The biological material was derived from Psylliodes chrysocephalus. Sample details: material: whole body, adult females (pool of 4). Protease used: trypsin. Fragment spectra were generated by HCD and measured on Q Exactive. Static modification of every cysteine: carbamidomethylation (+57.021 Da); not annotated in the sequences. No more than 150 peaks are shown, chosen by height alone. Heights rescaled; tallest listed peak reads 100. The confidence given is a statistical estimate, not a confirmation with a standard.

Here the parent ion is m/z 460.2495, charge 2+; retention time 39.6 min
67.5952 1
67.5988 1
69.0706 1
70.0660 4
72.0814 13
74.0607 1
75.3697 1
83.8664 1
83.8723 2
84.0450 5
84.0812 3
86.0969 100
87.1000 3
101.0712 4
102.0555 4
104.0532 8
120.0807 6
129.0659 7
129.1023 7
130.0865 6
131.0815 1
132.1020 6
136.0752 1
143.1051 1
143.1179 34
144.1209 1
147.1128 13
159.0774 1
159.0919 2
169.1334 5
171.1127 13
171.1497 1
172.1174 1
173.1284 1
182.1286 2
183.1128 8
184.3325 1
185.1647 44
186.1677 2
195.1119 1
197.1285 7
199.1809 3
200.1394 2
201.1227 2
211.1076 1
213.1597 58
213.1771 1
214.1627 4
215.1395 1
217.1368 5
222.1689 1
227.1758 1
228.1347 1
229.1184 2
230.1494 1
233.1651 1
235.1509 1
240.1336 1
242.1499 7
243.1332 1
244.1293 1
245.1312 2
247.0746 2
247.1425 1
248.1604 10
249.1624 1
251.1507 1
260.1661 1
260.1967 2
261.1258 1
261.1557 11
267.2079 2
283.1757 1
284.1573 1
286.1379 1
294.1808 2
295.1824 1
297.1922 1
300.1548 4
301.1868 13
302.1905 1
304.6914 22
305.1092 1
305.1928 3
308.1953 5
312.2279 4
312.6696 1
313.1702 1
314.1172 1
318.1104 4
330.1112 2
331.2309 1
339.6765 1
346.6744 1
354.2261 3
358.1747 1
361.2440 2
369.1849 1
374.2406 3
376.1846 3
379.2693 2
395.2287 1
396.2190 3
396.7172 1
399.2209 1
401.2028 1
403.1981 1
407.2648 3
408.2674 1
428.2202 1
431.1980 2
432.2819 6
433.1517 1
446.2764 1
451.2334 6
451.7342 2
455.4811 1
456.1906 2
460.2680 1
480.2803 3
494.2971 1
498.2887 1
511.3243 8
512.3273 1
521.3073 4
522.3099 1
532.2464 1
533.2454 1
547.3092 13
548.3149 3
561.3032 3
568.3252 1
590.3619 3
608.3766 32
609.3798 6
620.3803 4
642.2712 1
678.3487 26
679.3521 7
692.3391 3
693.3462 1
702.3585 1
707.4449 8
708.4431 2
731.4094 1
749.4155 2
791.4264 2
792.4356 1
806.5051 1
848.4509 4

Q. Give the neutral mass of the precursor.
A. A neutral mass of 918.484 Da follows from (m/z − 1.00728) × 2.

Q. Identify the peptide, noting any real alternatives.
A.
1) AGIMDALTK - secure, 99%

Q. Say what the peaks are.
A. 147.1128 (y1), 248.1604 (y2), 361.2440 (y3), 432.2819 (y4), 547.3092 (y5), 678.3487 (y6), 339.6765 (y6++), 791.4264 (y7), 396.2190 (y7++), 848.4509 (y8), 129.0659 (b2), 242.1499 (b3), 129.1023 (y1-H2O), 130.0865 (y1-NH3), 230.1494 (y2-H2O), 101.0712 (a2), 318.1104 (int MDA), 401.2028 (int DALT), 431.1980 (int IMDA), 74.0607 (T immonium), 84.0812 (K-NH3 immonium), 86.0969 (L/I immonium), 104.0532 (M immonium), 87.1000 (L/I immonium 13C), 249.1624 (y2 13C), 396.7172 (y7++ 13C), 548.3149 (y5 13C), 679.3521 (y6 13C), 792.4356 (y7 13C)
Likely interfering peptide: GLEVFINK [z=2] - 171.1127 (b2), 261.1557 (y2), 300.1548 (b3), 374.2406 (y3), 399.2209 (b4), 521.3073 (y4), 620.3803 (y5), 749.4155 (y6)